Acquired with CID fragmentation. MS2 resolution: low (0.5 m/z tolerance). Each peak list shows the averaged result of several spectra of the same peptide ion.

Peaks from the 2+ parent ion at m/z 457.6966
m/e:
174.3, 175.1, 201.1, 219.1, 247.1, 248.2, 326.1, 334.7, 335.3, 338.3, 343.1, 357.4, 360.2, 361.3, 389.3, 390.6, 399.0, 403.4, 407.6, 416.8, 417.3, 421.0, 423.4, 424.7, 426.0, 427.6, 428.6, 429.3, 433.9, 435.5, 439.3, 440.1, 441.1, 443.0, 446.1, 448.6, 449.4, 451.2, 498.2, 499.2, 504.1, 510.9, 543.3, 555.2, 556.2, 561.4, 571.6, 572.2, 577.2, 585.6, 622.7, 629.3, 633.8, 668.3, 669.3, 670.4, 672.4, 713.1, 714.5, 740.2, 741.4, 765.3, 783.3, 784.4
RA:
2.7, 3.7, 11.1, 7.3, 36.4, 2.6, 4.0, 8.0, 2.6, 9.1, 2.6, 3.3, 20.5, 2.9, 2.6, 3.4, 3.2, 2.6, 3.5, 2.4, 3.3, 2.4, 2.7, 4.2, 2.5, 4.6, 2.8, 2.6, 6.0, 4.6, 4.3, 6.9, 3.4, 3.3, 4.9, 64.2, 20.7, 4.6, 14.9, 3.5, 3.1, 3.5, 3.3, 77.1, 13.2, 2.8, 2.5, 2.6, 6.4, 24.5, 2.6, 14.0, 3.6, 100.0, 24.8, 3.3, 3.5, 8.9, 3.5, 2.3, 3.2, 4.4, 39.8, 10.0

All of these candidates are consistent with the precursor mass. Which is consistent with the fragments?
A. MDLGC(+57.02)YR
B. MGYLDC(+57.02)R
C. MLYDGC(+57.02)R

Final answer: A, MDLGC(+57.02)YR.

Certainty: confident, 99%
Peak annotations:
* 175.1 = y1
* 338.3 = y2
* 498.2 = y3
* 555.2 = y4
* 668.3 = y5
* 783.3 = y6
* 247.1 = b2
* 360.2 = b3
* 417.3 = b4
* 577.2 = b5
* 740.2 = b6
* 765.3 = y6-H2O
* 219.1 = a2
* 448.6 = parent-H2O++
* 361.3 = b3 13C
* 499.2 = y3 13C
* 556.2 = y4 13C
* 669.3 = y5 13C
* 784.4 = y6 13C